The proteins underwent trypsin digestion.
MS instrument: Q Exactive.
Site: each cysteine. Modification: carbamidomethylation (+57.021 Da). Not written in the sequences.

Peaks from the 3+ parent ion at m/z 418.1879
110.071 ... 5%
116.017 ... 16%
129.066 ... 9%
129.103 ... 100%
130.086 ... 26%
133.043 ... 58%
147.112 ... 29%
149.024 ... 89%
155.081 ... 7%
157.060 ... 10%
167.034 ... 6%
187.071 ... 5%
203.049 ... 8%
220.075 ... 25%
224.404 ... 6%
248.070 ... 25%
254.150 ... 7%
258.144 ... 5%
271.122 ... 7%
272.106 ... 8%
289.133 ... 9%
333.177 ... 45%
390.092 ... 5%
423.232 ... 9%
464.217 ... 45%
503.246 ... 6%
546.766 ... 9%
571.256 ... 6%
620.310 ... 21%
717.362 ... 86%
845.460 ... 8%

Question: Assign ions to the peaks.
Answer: 129.103 -> y1-H2O, 717.362 -> y7, 133.043 -> a1, 464.217 -> y4, 333.177 -> y3, 147.112 -> y1, 130.086 -> y1-NH3, 248.070 -> b2, 220.075 -> a2, 620.310 -> y6, 546.766 -> y10(2+), 289.133 -> CK internal, 423.232 -> y8(2+), 845.460 -> y8, 155.081 -> PG internal, 254.150 -> PGV internal, 571.256 -> PGVMGE internal, 503.246 -> y9(2+), 390.092 -> b3-H2O, 258.144 -> y2-H2O, 187.071 -> GE internal

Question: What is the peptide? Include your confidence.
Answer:
1. CSCKPGVMGEK - 99%

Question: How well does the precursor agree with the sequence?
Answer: The m/z calculates to 418.1876, so the error is +0.7 ppm.

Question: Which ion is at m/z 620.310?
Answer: m/z 620.310 represents y6, namely the last 6 residues (GVMGEK), charge 1+.

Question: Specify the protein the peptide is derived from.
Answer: Laminin subunit gamma-1 (LAMC1, A0A8C0M627), residues 415 to 425; it is shared, with other genes numbering 1.